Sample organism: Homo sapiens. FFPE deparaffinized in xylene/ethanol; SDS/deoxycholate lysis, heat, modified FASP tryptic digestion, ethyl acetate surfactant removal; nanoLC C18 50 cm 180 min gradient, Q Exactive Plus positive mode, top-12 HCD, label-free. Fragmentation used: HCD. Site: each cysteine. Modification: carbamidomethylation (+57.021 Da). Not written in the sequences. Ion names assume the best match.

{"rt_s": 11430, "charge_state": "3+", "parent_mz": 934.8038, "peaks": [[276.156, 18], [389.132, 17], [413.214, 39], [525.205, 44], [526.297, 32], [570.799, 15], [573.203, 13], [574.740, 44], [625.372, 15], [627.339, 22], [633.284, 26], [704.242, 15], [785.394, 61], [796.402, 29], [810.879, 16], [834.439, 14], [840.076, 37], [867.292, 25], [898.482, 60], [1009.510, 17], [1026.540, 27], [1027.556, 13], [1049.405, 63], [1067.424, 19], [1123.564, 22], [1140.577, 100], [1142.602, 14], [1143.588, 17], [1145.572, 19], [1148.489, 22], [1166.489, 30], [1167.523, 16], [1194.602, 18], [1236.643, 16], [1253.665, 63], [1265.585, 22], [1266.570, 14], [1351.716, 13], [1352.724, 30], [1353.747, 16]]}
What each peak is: 276.156: y2+, 389.132: internal-MPC, 413.214: y3+, 526.297: y4+, 570.799: y9++, 625.372: y5+, 627.339: y10++, 785.394: y6+, 840.076: y21+++, 898.482: y7+, 1009.510: b17++, 1026.540: y8+, 1123.564: y9-NH3+, 1140.577: y9+, 1145.572: y19++, 1236.643: y10-NH3+, 1253.665: y10+, 1352.724: y11+
Candidate sequences:
1. KRMPCAEDYLSVVLNQLCVLHEK, 0.90
Calculated mass: 2801.4027 Da; Precursor error: -4.7 ppm; Cleavages seen: 12 of 22; From protein: Albumin (ALB, P02768); Position in protein: 468-490; Organism: Homo sapiens; Observed mass: 2801.390 Da; Order taken from the database: K1-R2, M3-P4, C5-V12, E22-K23